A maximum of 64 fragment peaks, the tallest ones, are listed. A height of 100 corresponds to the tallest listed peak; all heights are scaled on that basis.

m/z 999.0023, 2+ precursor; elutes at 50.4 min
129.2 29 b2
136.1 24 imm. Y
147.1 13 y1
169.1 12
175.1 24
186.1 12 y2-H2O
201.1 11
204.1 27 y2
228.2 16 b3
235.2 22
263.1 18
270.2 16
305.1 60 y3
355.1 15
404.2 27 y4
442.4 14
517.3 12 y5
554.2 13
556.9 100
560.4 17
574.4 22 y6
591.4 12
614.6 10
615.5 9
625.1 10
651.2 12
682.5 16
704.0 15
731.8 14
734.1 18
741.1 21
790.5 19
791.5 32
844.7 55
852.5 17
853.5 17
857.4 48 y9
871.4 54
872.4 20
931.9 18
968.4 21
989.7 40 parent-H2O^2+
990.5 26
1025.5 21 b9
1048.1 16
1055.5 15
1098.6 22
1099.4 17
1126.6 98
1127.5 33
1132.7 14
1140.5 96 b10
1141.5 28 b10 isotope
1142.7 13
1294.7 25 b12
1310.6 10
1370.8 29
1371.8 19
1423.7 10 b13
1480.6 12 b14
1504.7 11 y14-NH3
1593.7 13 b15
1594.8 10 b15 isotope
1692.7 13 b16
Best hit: AGVTFRYTEN(deam)GPEGLVTGK
Assignment confidence: confident, 99%
Molecular formula: C88H137N23O30
Mass error: -0.1 ppm
Intensity explained: 37%
Bonds covered: 11 of 18
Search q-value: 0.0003
Measured neutral mass: 1995.990 Da
Order not fixed by the main ion series: A1-G2, T4-E9, G11-P12

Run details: The sample was digested using trypsin. Spectra were recorded on Orbitrap Fusion using HCD fragmentation. Fragment tolerance: 0.5 m/z.